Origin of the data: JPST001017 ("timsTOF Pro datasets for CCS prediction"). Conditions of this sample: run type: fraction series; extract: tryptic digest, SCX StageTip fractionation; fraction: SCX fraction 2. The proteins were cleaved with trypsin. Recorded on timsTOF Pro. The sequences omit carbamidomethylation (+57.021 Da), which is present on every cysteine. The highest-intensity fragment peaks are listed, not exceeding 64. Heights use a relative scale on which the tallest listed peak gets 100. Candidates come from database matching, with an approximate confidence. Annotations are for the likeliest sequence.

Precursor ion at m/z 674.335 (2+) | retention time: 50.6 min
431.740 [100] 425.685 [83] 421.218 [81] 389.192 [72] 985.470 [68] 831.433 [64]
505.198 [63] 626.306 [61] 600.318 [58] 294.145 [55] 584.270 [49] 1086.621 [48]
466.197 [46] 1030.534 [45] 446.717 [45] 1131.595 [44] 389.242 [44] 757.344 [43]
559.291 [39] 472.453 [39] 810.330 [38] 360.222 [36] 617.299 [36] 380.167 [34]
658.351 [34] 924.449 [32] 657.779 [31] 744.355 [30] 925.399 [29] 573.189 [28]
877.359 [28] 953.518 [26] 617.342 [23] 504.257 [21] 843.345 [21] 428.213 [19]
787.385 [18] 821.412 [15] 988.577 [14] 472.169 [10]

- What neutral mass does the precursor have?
  Applying (m/z − 1.00728) × 2 yields 1346.655 Da.

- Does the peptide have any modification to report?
  The answer is no.

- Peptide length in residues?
  Residues: 12.

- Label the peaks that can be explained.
  y7 = 831.43, y5-NH3 = 600.32, y9 = 1030.53, y10 = 1131.60, y3 = 389.24, y5 = 617.34, y4 = 504.26

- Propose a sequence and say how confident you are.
    TDTAQDVLDIEK | 99%